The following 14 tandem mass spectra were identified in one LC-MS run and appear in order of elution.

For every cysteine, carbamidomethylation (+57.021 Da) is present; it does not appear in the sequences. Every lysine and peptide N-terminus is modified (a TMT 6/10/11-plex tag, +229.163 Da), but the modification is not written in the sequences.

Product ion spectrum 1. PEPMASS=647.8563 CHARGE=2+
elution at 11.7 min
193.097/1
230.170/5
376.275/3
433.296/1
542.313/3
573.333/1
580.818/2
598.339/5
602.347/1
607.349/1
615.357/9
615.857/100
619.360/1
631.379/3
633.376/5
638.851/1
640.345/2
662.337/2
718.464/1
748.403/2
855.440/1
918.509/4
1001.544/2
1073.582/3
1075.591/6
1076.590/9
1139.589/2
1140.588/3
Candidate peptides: {"M[Oxidation]GLDQEK": "fairly high"}
Error: -1.8 ppm
Residues whose order the peaks leave open: G2-L3, Q5-E6
Assignments:
y1: 376.275
y3: 633.376
y4: 748.403
y6: 918.509
b4: 662.337
b4-CH4SO: 598.339
b6-CH4SO: 855.440
precursor-CH4SO(2+): 615.857
precursor-H2O(2+): 638.851
cleaved tag: 230.170

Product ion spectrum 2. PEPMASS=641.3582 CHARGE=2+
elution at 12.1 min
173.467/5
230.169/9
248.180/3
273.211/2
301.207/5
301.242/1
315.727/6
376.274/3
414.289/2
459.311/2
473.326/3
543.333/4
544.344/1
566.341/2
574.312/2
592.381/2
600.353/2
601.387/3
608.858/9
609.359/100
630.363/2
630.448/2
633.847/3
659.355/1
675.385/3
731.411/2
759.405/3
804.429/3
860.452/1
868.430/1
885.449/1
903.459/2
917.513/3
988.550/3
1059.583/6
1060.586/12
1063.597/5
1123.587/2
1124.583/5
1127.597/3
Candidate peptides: {"ALESEM[Oxidation]K": "fairly high"}
Error: -2.6 ppm
Residues whose order the peaks leave open: none
Assignments:
y1: 376.274
y5: 868.430
b1: 301.207
b2: 414.289
b3: 543.333
b4: 630.363
b5: 759.405
y2-CH4SO: 459.311
y4-CH4SO: 675.385
y5-CH4SO: 804.429
y6-CH4SO: 917.513
a1: 273.211
a5: 731.411
precursor-CH4SO(2+): 609.359
cleaved tag: 230.169

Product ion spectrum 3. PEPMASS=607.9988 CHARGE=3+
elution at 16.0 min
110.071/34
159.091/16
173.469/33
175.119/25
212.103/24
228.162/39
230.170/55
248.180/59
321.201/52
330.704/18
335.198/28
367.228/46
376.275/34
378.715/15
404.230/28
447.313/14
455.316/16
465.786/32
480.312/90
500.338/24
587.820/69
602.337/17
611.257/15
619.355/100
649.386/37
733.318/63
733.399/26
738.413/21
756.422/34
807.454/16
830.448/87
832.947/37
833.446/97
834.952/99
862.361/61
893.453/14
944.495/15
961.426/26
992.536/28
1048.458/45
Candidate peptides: {"HLPTEANPNPALYR": "high"}
Error: +0.5 ppm
Residues whose order the peaks leave open: P3-E5, P10-Y13
Assignments:
y1: 175.119
y5: 619.355
y6: 733.399
y7: 830.448
y8: 944.495
b1: 367.228
b2: 480.312
b5: 807.454
b5(2+): 404.230
b7: 992.536
b4-H2O(2+): 330.704
immonium H: 110.071
cleaved tag: 230.170

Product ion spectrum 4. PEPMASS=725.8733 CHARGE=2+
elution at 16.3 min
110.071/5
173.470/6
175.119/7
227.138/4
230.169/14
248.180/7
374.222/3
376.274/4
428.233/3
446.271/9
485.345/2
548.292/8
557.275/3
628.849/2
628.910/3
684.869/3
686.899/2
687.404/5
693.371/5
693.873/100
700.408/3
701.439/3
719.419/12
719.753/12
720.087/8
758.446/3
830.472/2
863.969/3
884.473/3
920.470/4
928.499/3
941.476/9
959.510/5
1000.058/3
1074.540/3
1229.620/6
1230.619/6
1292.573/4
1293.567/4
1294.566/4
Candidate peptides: {"M[Oxidation]DEVGLDTVAR": "fairly high"}
Error: -1.1 ppm
Residues whose order the peaks leave open: V4-D7, T8-A10
Assignments:
y1: 175.119
y4: 446.271
y8: 830.472
y9: 959.510
y10: 1074.540
b2-CH4SO: 428.233
b3-CH4SO: 557.275
b7-CH4SO: 941.476
precursor-CH4SO(2+): 693.873
cleaved tag: 230.169

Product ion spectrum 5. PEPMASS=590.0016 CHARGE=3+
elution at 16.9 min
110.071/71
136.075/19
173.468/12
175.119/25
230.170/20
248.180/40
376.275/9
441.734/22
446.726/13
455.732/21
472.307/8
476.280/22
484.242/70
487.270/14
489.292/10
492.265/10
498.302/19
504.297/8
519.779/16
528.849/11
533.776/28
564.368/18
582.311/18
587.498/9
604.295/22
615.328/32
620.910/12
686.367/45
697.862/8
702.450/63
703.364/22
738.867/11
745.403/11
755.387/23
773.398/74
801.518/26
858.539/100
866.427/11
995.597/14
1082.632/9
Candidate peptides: {"EQQASHGVLLTSLR": "high"}
Error: -0.7 ppm
Residues whose order the peaks leave open: E1-Q2, T11-L13
Assignments:
y1: 175.119
y4: 476.280
y6: 702.450
y7: 801.518
y8: 858.539
y9: 995.597
y9(2+): 498.302
y10: 1082.632
b2: 487.270
b3: 615.328
b4: 686.367
b5: 773.398
b6(2+): 455.732
b7(2+): 484.242
b8(2+): 533.776
y9-H2O(2+): 489.292
b5-H2O: 755.387
b6-H2O(2+): 446.726
a5: 745.403
immonium H: 110.071
cleaved tag: 230.170

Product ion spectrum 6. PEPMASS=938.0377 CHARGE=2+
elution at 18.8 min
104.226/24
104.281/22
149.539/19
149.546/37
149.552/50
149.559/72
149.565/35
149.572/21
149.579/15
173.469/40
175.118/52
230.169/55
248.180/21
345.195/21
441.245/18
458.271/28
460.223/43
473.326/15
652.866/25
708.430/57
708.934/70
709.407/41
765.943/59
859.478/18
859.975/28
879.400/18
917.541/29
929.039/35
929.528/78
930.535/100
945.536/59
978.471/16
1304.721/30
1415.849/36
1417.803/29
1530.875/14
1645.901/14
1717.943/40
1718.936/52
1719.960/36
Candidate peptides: {"DDAGKPYVLPSVR": "high"}
Error: -3.1 ppm
Residues whose order the peaks leave open: A3-K5, P6-V8, P10-V12
Assignments:
y1: 175.118
y4: 458.271
y8: 930.535
y11: 1415.849
y11(2+): 708.430
y12: 1530.875
y12(2+): 765.943
b1: 345.195
b2: 460.223
b5: 945.536
b8: 1304.721
b8(2+): 652.866
b9: 1417.803
b9(2+): 709.407
y4-NH3: 441.245
a5: 917.541
precursor-H2O(2+): 929.039
precursor-NH3(2+): 929.528
cleaved tag: 230.169
y11(2+)+i: 708.934

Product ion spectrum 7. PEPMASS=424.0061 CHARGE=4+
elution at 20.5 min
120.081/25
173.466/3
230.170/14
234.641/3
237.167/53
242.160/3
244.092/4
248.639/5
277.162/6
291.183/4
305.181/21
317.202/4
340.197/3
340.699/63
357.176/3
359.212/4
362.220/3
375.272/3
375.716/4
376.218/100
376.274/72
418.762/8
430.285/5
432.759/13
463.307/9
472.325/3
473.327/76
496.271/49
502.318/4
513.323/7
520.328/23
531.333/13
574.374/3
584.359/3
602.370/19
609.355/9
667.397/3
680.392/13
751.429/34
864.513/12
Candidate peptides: {"EHIAALIGADPK": "high"}
Error: -1.4 ppm
Residues whose order the peaks leave open: I7-D10
Assignments:
y1: 376.274
y2: 473.327
y2(2+): 237.167
b1: 359.212
b2: 496.271
b2(2+): 248.639
b3: 609.355
b3(2+): 305.181
b4: 680.392
b4(2+): 340.699
b5: 751.429
b5(2+): 376.218
b6: 864.513
b6(2+): 432.759
int(GAD): 244.092
int(IGAD): 357.176
cleaved tag: 230.170

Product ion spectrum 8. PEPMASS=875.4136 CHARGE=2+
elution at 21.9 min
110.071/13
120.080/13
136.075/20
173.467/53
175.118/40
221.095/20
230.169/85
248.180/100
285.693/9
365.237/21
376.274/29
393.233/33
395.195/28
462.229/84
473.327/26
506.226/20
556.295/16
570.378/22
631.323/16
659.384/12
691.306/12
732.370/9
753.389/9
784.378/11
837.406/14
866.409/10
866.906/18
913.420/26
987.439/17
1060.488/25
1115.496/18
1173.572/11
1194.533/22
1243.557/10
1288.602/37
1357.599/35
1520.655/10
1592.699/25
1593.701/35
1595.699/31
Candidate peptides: {"YYGGNEFIDASER": "high"}
Error: -4.7 ppm
Residues whose order the peaks leave open: G3-N5, A10-E12
Assignments:
y1: 175.118
y4: 462.229
y7: 837.406
y11: 1194.533
y12: 1357.599
b1: 393.233
b2: 556.295
b5: 784.378
b6: 913.420
b7: 1060.488
b8: 1173.572
b9: 1288.602
a1: 365.237
precursor-H2O(2+): 866.409
precursor-NH3(2+): 866.906
immonium F: 120.080
immonium Y: 136.075
cleaved tag: 230.169

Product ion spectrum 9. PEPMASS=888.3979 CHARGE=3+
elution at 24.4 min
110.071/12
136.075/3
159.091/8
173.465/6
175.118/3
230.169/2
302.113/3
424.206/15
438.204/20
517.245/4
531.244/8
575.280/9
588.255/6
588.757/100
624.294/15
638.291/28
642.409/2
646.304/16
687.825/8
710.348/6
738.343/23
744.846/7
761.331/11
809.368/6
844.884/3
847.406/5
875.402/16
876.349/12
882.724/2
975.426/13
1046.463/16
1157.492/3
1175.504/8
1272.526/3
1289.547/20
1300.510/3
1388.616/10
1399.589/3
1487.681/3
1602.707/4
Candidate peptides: {"GQCYHWDVVNEAVDDNGNWR": "high"}
Error: -3.9 ppm
Residues whose order the peaks leave open: G1-C3, N16-W19
Assignments:
y1: 175.118
y5: 646.304
y6: 761.331
y7: 876.349
y8: 975.426
y9: 1046.463
y10: 1175.504
y10(2+): 588.255
y11: 1289.547
y12: 1388.616
y13: 1487.681
y14: 1602.707
b3: 575.280
b4: 738.343
b5: 875.402
b5(2+): 438.204
b6(2+): 531.244
b7(2+): 588.757
b8(2+): 638.291
b9(2+): 687.825
b10(2+): 744.846
b11(2+): 809.368
b12(2+): 844.884
y10-H2O: 1157.492
y11-NH3: 1272.526
a4: 710.348
a5: 847.406
precursor-NH3(3+): 882.724
int(WD): 302.113
immonium H: 110.071
immonium Y: 136.075
immonium W: 159.091
cleaved tag: 230.169

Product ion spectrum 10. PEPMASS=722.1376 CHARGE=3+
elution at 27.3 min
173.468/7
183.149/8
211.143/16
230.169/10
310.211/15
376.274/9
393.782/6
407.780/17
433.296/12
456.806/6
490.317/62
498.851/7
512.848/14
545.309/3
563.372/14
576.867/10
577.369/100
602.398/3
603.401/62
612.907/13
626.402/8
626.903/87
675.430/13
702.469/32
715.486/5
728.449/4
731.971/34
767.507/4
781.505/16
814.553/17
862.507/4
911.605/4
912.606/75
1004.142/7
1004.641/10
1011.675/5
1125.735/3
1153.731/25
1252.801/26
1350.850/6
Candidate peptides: {"QKVPLEVPLVIGGK": "high"}
Error: -2.5 ppm
Residues whose order the peaks leave open: Q1-K2
Assignments:
y1: 376.274
y2: 433.296
y3: 490.317
y4: 603.401
y5: 702.469
y7: 912.606
y7(2+): 456.806
y8: 1011.675
y11: 1350.850
b2: 715.486
b3: 814.553
b3(2+): 407.780
b4: 911.605
b5(2+): 512.848
b6: 1153.731
b6(2+): 577.369
b7: 1252.801
b7(2+): 626.903
b8(2+): 675.430
b9(2+): 731.971
b10(2+): 781.505
a6: 1125.735
int(PL-CO): 183.149
int(PL): 211.143
int(VPL): 310.211
cleaved tag: 230.169

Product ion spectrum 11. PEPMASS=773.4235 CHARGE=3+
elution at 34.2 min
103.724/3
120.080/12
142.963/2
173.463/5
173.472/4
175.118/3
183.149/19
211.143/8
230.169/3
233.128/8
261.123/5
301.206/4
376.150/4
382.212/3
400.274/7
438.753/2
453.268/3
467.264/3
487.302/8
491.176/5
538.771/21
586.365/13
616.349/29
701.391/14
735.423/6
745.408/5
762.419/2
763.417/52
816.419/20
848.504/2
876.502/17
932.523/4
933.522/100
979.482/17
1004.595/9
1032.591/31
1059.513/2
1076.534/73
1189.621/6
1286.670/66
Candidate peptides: {"AVSEFLGVPLPYDDVAQLR": "high"}
Error: -1.5 ppm
Residues whose order the peaks leave open: V15-L18
Assignments:
y1: 175.118
y5: 586.365
y6: 701.391
y7: 816.419
y8: 979.482
y9: 1076.534
y9(2+): 538.771
y10: 1189.621
y11: 1286.670
b1: 301.206
b2: 400.274
b3: 487.302
b4: 616.349
b5: 763.417
b6: 876.502
b7: 933.522
b8: 1032.591
y9-NH3: 1059.513
b5-H2O: 745.408
a5: 735.423
a6: 848.504
a8: 1004.595
int(PL-CO): 183.149
int(PL): 211.143
int(PY-CO): 233.128
int(PY): 261.123
int(PYD): 376.150
int(PYDD): 491.176
immonium F: 120.080
cleaved tag: 230.169

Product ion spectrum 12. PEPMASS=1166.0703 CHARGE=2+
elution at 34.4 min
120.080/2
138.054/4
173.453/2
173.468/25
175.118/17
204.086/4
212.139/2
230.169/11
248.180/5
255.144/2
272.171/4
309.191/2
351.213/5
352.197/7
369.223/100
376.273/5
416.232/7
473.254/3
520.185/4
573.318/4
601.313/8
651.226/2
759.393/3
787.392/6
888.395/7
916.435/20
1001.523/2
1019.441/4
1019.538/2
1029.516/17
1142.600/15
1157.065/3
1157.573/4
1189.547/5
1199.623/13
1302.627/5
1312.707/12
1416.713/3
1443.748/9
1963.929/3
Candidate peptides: {"GEGQWEILGIMPCFDPPR": "high"}
Error: -5.6 ppm
Residues whose order the peaks leave open: G1-E2, P12-D15
Assignments:
y1: 175.118
y2: 272.171
y3: 369.223
y7: 888.395
y8: 1019.441
y10: 1189.547
y11: 1302.627
b2: 416.232
b3: 473.254
b4: 601.313
b5: 787.392
b6: 916.435
b7: 1029.516
b8: 1142.600
b9: 1199.623
b10: 1312.707
b11: 1443.748
y2-NH3: 255.144
y3-H2O: 351.213
y3-NH3: 352.197
a4: 573.318
a5: 759.393
a7: 1001.523
precursor-H2O(2+): 1157.065
int(PCFD): 520.185
immonium F: 120.080
cleaved tag: 230.169
precursor-H2O(2+)+i: 1157.573

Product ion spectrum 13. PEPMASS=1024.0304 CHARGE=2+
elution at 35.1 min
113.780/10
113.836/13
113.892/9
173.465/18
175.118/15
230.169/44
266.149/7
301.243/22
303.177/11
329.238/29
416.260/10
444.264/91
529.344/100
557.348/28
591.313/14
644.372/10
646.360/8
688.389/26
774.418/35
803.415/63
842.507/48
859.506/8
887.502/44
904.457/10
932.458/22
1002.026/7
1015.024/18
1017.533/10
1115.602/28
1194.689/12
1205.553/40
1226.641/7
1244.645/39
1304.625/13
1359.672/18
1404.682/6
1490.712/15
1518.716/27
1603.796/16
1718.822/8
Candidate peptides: {"VDLMDEGTDVVDILAGR": "high"}
Error: -2.1 ppm
Residues whose order the peaks leave open: G7-D9, A15-G16
Assignments:
y1: 175.118
y3: 303.177
y4: 416.260
y5: 529.344
y6: 644.372
y8: 842.507
y11: 1115.602
y12: 1244.645
y13: 1359.672
y14: 1490.712
y15: 1603.796
y16: 1718.822
b1: 329.238
b2: 444.264
b3: 557.348
b4: 688.389
b5: 803.415
b6: 932.458
b9: 1205.553
b10: 1304.625
b12: 1518.716
y12-H2O: 1226.641
a1: 301.243
a6: 904.457
precursor-H2O(2+): 1015.024
cleaved tag: 230.169

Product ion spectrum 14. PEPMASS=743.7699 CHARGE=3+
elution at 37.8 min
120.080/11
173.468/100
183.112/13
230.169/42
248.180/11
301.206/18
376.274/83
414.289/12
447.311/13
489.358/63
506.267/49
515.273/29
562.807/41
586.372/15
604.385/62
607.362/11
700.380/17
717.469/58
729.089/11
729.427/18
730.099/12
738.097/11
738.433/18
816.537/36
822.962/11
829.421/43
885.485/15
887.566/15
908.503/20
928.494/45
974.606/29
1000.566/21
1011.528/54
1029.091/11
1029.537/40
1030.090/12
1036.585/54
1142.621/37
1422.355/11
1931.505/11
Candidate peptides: {"LNQDEVTIISAVLDLK": "high"}
Error: -6.9 ppm
Residues whose order the peaks leave open: L1-D4
Assignments:
y1: 376.274
y2: 489.358
y3: 604.385
y4: 717.469
y5: 816.537
y6: 887.566
y7: 974.606
b4: 700.380
b5: 829.421
b6: 928.494
b7: 1029.537
b8: 1142.621
y3-H2O: 586.372
b7-H2O: 1011.528
precursor-NH3(3+): 738.097
cleaved tag: 230.169
precursor-NH3(3+)+i: 738.433

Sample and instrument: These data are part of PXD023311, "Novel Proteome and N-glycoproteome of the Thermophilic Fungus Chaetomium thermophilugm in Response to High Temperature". The sample was prepared from Thermochaetoides thermophila. Sample details: strain: CGMCC 3.17990; material: mycelium; medium: CCM medium; time: 3 days growth; temperature: 30, 50 and 55 °C mixed in one TMT set; fraction: 7. Digestion of the proteins employed trypsin. Instrument and fragmentation method: Q Exactive Plus, HCD.